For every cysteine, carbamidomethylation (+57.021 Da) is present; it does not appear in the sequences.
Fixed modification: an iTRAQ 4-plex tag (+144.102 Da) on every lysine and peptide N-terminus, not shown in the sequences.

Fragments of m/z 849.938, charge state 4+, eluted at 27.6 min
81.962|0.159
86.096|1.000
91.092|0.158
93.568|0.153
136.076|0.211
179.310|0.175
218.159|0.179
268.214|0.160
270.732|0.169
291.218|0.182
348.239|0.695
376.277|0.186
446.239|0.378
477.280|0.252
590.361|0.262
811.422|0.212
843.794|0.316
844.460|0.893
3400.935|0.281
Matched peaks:
291.218  y1+
348.239  y2+
477.280  y3+
590.361  y4+
446.239  b3+
811.422  b7-H2O+
86.096  imm L/I
136.076  imm Y
Best candidate: SVDPNTASPYASYLQYGHIAGIDEILEGK (60%); alternatively another sequence or form (40%)
Observed mass: 3395.723 Da

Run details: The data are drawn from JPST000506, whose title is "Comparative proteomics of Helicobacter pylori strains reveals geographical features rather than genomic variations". Recorded for this sample: organism: Helicobacter pylori. The digest was prepared with trypsin.